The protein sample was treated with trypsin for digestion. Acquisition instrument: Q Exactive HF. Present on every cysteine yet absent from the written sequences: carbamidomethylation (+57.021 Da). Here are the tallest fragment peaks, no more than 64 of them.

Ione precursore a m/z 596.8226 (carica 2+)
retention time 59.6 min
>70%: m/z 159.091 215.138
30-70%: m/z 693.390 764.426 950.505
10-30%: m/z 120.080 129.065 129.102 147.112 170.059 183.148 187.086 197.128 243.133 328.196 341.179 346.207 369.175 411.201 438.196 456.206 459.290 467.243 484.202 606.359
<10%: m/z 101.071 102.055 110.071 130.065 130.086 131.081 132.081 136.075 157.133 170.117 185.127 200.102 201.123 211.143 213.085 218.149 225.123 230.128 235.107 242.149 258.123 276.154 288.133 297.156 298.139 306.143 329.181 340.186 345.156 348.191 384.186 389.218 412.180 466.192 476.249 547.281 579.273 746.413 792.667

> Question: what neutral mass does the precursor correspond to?
1191.631 Da; that is (m/z − 1.00728) times 2.

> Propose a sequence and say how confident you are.
EIWASFIQAK, 99%

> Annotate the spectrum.
imm(Q): 101.071
a1: 102.055
imm(F): 120.080
y1-18: 129.102
y1-17: 130.086
y1: 147.112
imm(W): 159.091
int(QA): 200.102
y2-17: 201.123
a2: 215.138
y2: 218.149
b2-18: 225.123
int(WA-28): 230.128
int(SF): 235.107
int(IQ): 242.149
b2: 243.133
int(WA): 258.123
int(ASF-18): 288.133
int(ASF): 306.143
y3-18: 328.196
y3-17: 329.181
int(WAS): 345.156
y3: 346.207
int(SFI): 348.191
int(FIQ): 389.218
b3-18: 411.201
y4: 459.290
y8-17^2: 467.243
int(SFIQ): 476.249
y5: 606.359
y6: 693.390
y7-18: 746.413
y7: 764.426
y8: 950.505